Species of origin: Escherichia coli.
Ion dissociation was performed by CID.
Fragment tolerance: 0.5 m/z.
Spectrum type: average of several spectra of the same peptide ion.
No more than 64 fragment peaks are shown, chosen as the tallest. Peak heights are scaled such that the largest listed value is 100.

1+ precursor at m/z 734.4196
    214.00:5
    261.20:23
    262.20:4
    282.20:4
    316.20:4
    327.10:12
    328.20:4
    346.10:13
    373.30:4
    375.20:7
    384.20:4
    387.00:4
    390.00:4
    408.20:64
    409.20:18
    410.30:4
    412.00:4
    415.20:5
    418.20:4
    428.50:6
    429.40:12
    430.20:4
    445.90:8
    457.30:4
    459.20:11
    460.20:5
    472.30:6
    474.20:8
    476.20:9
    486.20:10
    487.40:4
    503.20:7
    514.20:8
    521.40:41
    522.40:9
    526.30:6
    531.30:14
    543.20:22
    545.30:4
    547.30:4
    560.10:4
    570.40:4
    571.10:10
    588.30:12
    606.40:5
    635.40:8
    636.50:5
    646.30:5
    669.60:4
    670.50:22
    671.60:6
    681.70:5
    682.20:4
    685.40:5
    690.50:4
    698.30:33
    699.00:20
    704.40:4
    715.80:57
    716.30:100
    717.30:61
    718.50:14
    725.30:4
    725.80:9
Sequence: VNIFGGK [confident, 99%]
Formula: C34H55N9O9; Calculated monoisotopic mass: 733.4123 Da; Protein's organism: Escherichia coli; Residues whose order the peaks leave open: V1-N2
Fragment matches: y3 at 261.20, y4 at 408.20, y5 at 521.40, b3 at 327.10, b4 at 474.20, b5 at 531.30, b6 at 588.30, precursor-H2O at 716.30, y4 iso1 at 409.20, y5 iso1 at 522.40